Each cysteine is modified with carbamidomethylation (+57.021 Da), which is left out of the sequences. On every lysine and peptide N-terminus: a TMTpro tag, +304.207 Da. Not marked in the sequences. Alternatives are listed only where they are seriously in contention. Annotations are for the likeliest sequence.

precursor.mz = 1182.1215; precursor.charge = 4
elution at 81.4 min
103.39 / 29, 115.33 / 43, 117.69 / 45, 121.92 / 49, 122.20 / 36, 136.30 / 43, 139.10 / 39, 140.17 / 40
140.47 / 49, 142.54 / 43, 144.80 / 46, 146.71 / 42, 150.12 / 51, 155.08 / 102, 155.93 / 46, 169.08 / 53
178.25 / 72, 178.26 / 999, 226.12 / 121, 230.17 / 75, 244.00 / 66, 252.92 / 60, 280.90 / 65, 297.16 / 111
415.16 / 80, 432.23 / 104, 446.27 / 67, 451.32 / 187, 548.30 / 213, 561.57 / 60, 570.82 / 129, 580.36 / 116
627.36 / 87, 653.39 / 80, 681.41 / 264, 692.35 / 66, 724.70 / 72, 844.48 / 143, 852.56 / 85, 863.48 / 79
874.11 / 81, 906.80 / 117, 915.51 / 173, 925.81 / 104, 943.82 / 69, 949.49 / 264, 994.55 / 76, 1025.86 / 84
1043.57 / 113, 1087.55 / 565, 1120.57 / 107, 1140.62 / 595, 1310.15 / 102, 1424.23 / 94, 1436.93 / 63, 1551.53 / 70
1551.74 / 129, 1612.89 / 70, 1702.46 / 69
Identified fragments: 451.32 [y1 +K]; 580.36 [y2 +E]; 681.41 [y3 +T]; 844.48 [y4 +Y]; 915.51 [y5 +A]; 1043.57 [y7 +GA]; 1140.62 [y8 +P]; 570.82 [y8++]; 627.36 [y9++ +L]; 548.30 [b2 +QD]; 653.39 [b6++]; 1612.89 [b8 +CF]; 863.48 [b9++ +I]; 994.55 [b11++ +VY]; 1310.15 [b17++]; 906.80 [b18+++ +V]; 925.81 [b19+++ +G]; 949.49 [b20+++ +A]; 1087.55 [b24+++]; 1120.57 [b25+++ +V]; 155.08 [internal PG]; 226.12 [internal GAP]; 297.16 [internal PGAA]; 415.16 [internal PMAD]
Putative peptide: QDLPKDCFIVYQGHHGDVGAPMADVILPGAAYTEK - 0.99
Modifications: only the fixed ones; Molecular formula: C194[13C]21H333N47[15N]6O61S2; Theoretical neutral mass: 4724.4553 Da; Cleavages seen: 19 of 34; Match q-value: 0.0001; From protein: NADH-ubiquinone oxidoreductase 75 kDa subunit, mitochondrial (Ndufs1, Q91VD9); Residues the ladder does not order: Q1-D2, L3-D6, C7-F8, V10-Y11, Q12-D17, P21-D24, G29-A30

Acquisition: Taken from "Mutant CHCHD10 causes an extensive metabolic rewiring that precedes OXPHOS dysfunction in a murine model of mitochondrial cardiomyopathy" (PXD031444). The sample was prepared from Mus musculus. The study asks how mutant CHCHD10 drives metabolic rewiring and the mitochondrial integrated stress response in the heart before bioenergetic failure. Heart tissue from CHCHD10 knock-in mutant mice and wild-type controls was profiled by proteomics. The sample: material: heart. The enzyme used for digestion was trypsin. Note that the data were acquired on Orbitrap Fusion Lumos with HCD fragmentation.